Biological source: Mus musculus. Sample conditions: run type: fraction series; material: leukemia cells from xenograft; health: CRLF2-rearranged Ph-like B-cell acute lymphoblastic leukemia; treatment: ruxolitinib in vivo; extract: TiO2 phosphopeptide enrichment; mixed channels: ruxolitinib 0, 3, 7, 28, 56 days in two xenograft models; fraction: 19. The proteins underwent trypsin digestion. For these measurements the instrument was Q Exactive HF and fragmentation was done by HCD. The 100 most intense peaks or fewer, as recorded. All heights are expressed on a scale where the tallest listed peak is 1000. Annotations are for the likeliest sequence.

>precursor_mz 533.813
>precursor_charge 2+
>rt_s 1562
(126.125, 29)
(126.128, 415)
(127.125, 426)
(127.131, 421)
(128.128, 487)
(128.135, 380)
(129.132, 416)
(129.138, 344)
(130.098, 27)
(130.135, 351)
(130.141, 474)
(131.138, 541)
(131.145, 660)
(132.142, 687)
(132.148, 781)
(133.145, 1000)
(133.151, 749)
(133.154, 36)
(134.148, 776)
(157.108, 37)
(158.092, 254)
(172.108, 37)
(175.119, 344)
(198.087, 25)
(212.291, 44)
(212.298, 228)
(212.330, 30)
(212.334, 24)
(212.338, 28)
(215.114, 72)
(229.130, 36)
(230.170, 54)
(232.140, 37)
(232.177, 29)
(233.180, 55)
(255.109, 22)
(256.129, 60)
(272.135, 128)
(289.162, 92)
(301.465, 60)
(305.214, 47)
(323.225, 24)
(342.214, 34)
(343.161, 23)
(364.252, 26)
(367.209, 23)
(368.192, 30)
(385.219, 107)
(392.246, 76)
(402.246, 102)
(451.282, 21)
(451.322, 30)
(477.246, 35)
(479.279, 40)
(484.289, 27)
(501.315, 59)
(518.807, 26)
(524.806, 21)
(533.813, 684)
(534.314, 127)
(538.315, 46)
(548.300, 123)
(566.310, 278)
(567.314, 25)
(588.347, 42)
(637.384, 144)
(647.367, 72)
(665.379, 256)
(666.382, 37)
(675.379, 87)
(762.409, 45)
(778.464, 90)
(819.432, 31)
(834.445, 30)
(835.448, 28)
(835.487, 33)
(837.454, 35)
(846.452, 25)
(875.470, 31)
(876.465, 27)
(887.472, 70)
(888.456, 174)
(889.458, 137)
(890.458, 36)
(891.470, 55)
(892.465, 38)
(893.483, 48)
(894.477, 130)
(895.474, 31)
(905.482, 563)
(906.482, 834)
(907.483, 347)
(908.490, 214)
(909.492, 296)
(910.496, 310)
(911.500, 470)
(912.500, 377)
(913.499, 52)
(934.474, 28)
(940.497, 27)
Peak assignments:
m/z 175.119: y1
m/z 232.140: y2
m/z 289.162: y3
m/z 402.246: y4
m/z 501.315: y5
m/z 588.347: y6
m/z 675.379: y7
m/z 392.246: b1
m/z 479.279: b2
m/z 566.310: b3
m/z 665.379: b4
m/z 778.464: b5
m/z 835.487: b6
m/z 157.108: y1-H2O
m/z 158.092: y1-NH3
m/z 215.114: y2-NH3
m/z 272.135: y3-NH3
m/z 385.219: y4-NH3
m/z 484.289: y5-NH3
m/z 548.300: b3-H2O
m/z 647.367: b4-H2O
m/z 364.252: a1
m/z 451.282: a2
m/z 538.315: a3
m/z 637.384: a4
m/z 524.806: parent-H2O(2+)
m/z 533.813: parent(2+)
m/z 305.214: cleaved tag
m/z 126.125: reporter
m/z 126.128: reporter
m/z 127.125: reporter
m/z 127.131: reporter
m/z 128.128: reporter
m/z 128.135: reporter
m/z 129.132: reporter
m/z 129.138: reporter
m/z 130.135: reporter
m/z 130.141: reporter
m/z 131.138: reporter
m/z 131.145: reporter
m/z 132.142: reporter
m/z 132.148: reporter
m/z 133.145: reporter
m/z 133.151: reporter
m/z 133.154: reporter
m/z 134.148: reporter
m/z 534.314: parent(2+)+i
m/z 567.314: b3+i
m/z 666.382: b4+i
ID: [TMTpro]-SSSVLGGR
Match confidence: near certain
Intensity explained: 70%
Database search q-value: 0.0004
Protein match: RAS guanyl-releasing protein 2 (Rasgrp2, Q9QUG9)
Protein positions: 487-494
Protein's organism: Mus musculus
Neutral mass: 1065.611 Da